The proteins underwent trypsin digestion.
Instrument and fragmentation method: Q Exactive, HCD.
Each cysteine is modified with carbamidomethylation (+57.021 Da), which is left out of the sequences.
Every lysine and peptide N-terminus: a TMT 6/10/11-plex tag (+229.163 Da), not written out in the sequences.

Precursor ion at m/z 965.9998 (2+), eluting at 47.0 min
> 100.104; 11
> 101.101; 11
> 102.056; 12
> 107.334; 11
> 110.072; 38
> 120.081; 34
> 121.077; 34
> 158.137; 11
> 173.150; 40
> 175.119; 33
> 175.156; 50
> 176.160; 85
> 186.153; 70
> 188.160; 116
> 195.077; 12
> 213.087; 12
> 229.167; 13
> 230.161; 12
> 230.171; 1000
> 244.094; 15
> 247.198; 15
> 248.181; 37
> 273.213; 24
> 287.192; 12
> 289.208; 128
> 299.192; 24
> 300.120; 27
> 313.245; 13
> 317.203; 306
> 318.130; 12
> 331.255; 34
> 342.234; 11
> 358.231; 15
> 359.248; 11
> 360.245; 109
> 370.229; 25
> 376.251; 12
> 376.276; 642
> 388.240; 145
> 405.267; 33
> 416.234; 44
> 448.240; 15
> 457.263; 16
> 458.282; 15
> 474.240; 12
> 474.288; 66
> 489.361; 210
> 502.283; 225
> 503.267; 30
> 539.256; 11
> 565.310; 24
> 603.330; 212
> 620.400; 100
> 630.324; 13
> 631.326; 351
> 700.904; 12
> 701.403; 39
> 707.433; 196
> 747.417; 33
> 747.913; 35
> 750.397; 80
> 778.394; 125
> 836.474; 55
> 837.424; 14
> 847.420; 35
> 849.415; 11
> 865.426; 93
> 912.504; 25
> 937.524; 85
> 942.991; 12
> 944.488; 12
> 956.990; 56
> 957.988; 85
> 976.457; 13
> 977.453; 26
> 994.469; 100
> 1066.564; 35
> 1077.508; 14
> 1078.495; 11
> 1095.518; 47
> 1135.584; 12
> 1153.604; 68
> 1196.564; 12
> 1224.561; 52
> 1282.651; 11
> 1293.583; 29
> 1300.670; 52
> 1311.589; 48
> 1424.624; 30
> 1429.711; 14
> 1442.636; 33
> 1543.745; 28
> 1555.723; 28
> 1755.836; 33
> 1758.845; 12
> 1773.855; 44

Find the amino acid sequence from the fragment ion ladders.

At charge 2+, a precursor m/z of 965.9998 gives a neutral mass of 1929.985 Da.

With water plus a proton (19.018) as the starting point, the y ladder from the C-terminus reads:
y1 376.276: +357.258 = K(+229.16)
y2 489.361: +113.085 = L/I
y3 620.400: +131.039 = M
y4 707.433: +87.033 = S
y5 836.474: +129.041 = E
y6 937.524: +101.050 = T
y7 1066.564: +129.040 = E
y8 1153.604: +87.040 = S
y9 1300.670: +147.066 = F
y10 1429.711: +129.041 = E
y11 1543.745: +114.034 = N
From the final y ion to the whole peptide (MH+): 387.25 = perhaps A + S, or G + T, after taking off the terminal +229.16 (order unknown)

For the b series, read from the N-terminus and start from a proton (1.007):
b1 317.203: +316.196 = S with the terminal +229.16
b2 388.240: +71.037 = A
b3 502.283: +114.043 = N
b4 631.326: +129.043 = E
b5 778.394: +147.068 = F
b6 865.426: +87.032 = S
b7 994.469: +129.043 = E
b8 1095.518: +101.049 = T
b9 1224.561: +129.043 = E
b10 1311.589: +87.028 = S
b11 1442.636: +131.047 = M
b12 1555.723: +113.087 = L/I
From the last b ion to the whole peptide (MH+ - H2O): 357.26 = K(+229.16)

The peptide assignment is SANEFSETESMLK, for which the calculated mass is 1929.976 Da. Caveat: nothing in these steps tells L from I.

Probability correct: 99%
Peak annotations:
m/z 102.056: imm E
m/z 120.081: imm F
m/z 230.171: cleaved tag
m/z 244.094: internal NE
m/z 289.208: a(1)+
m/z 300.120: internal SET-H2O
m/z 317.203: b(1)+
m/z 318.130: internal SET
m/z 359.248: y(1)-NH3+
m/z 360.245: a(2)+
m/z 370.229: b(2)-H2O+
m/z 376.276: y(1)+
m/z 388.240: b(2)+
m/z 474.288: a(3)+
m/z 489.361: y(2)+
m/z 502.283: b(3)+
m/z 603.330: a(4)+
m/z 620.400: y(3)+
m/z 631.326: b(4)+
m/z 707.433: y(4)+
m/z 750.397: a(5)+
m/z 778.394: b(5)+
m/z 836.474: y(5)+
m/z 847.420: b(6)-H2O+
m/z 865.426: b(6)+
m/z 937.524: y(6)+
m/z 956.990: parent-H2O++
m/z 976.457: b(7)-H2O+
m/z 994.469: b(7)+
m/z 1066.564: y(7)+
m/z 1077.508: b(8)-H2O+
m/z 1078.495: b(8)-NH3+
m/z 1095.518: b(8)+
m/z 1135.584: y(8)-H2O+
m/z 1153.604: y(8)+
m/z 1196.564: a(9)+
m/z 1224.561: b(9)+
m/z 1282.651: y(9)-H2O+
m/z 1293.583: b(10)-H2O+
m/z 1300.670: y(9)+
m/z 1311.589: b(10)+
m/z 1424.624: b(11)-H2O+
m/z 1429.711: y(10)+
m/z 1442.636: b(11)+
m/z 1543.745: y(11)+
m/z 1555.723: b(12)+